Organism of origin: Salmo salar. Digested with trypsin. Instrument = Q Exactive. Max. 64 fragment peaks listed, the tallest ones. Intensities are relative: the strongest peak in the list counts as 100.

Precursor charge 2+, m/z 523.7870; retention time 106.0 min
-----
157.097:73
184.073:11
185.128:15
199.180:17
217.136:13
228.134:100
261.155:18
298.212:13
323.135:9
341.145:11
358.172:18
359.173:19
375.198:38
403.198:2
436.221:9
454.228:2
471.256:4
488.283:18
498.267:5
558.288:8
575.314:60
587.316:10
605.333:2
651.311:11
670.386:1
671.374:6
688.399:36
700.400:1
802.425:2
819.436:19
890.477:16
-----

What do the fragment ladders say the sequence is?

Precursor: m/z 523.7870; charge: 2+; neutral mass: 1045.559 Da.

The y-ion series, read from the C-terminus, with a start of 19.018 (water plus a proton):
y2 261.155: +242.137 = maybe E + L/I, or K + N; order not shown
y3 375.198: +114.043 = N
y4 488.283: +113.085 = L/I
y5 575.314: +87.031 = S
y6 688.399: +113.085 = L/I
y7 819.436: +131.037 = M
y8 890.477: +71.041 = A
The last y ion falls 156.09 short of MH+, which corresponds to maybe R, or G + V; order not shown

b ladder from the N-terminus, baseline proton = 1.007:
b ion 157.097: +156.090 = maybe R, or G + V; order not shown
b ion 228.134: +71.037 = A
b ion 359.173: +131.039 = M

Sequence with mass gaps: {156.090}AMLSLN{242.137}. Mass does not tell L from I, so L stands for either.

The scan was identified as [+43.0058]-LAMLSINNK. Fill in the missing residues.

156.090 Da is [+43.0058]-L, whose residues add up to 156.090.
242.137 Da is NK, whose residues add up to 242.138.
Whole peptide: calculated 1045.559 Da, measured 1045.559.

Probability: 90%
Peak identities: 157.097 = b1 | 228.134 = b2 | 261.155 = y2 | 358.172 = y3-NH3 | 359.173 = b3 | 375.198 = y3 | 403.198 = int AMLS | 471.256 = y4-NH3 | 488.283 = y4 | 558.288 = y5-NH3 | 575.314 = y5 | 670.386 = y6-H2O | 671.374 = y6-NH3 | 688.399 = y6 | 819.436 = y7 | 890.477 = y8